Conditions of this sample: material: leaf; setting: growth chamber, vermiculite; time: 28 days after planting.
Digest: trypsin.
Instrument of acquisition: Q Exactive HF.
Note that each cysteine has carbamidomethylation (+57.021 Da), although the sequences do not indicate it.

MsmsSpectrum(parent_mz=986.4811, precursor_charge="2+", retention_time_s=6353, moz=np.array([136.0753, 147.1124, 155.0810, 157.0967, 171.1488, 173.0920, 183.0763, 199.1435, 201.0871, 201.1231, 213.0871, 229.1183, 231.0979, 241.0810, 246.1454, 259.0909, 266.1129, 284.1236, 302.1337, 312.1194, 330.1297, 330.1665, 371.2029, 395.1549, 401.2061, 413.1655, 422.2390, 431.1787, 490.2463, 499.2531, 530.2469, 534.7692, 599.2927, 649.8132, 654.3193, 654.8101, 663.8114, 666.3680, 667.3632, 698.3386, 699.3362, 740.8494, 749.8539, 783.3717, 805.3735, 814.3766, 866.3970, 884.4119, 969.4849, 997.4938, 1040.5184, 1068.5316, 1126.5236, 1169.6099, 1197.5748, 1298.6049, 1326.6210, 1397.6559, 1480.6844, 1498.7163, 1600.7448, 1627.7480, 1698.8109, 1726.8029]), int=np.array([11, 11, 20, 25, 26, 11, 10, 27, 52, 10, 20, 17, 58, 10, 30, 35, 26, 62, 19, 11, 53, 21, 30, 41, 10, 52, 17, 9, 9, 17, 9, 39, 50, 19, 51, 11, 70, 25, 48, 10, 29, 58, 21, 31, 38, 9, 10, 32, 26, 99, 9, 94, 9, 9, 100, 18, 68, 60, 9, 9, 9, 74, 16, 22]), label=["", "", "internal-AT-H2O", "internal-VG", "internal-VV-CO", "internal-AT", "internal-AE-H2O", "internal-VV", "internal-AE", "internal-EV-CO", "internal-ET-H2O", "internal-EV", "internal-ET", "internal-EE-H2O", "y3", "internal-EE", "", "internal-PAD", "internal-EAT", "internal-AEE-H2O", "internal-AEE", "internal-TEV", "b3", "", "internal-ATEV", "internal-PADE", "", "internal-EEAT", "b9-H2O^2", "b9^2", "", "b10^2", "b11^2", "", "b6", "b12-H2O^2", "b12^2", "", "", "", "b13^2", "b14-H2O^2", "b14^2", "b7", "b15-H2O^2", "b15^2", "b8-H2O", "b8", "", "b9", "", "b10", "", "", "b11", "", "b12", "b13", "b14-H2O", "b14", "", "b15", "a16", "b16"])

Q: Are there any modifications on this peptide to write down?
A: No, none to report.

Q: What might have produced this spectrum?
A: VDRPADETLAEEATEVVGA
Est. probability: 0.99

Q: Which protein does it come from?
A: Small ribosomal subunit protein eS1 (LOC100808747, C6TLT3), residues 243 to 261; it is shared, with other genes numbering 2.

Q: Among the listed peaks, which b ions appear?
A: b3, b6, b7, b8, b9, b10, b11, b12, b13, b14, b15 and b16.